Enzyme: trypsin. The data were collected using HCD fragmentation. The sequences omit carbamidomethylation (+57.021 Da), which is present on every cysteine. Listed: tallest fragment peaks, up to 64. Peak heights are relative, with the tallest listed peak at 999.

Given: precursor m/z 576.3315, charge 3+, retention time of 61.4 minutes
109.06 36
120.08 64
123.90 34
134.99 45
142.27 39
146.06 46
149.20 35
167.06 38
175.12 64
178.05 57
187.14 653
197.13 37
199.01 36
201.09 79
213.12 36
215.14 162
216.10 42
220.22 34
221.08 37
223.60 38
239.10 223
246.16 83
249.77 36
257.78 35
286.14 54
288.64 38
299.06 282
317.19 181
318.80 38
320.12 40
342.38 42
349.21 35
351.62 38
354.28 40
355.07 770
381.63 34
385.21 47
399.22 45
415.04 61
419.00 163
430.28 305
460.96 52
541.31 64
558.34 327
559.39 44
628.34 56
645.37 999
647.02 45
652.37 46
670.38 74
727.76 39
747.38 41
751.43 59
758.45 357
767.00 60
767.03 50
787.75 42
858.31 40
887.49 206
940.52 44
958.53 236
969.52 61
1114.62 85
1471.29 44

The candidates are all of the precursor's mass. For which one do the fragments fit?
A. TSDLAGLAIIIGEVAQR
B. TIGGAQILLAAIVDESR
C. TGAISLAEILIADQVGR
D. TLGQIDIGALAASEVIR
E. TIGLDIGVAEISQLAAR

E: TIGLDIGVAEISQLAAR.

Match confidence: almost certain
Ion assignments: y1 +R 175.12 | y2 +A 246.16 | y3 +A 317.19 | y4 +L 430.28 | y5 +Q 558.34 | y6 +S 645.37 | y7 +I 758.45 | y8 +E 887.49 | y9 +A 958.53 | y11 +GV 1114.62 | b2 +TI 215.14 | b7 670.38 | b10 +VAE 969.52 | y5-NH3 541.31 | y6-NH3 628.34 | y9-H2O 940.52 | b2-H2O 197.13 | b7-H2O 652.37 | b8-H2O 751.43 | a2 187.14 | int AE 201.09 | int SQ 216.10 | int GLD 286.14 | int DIGV 385.21 | int IGLD 399.22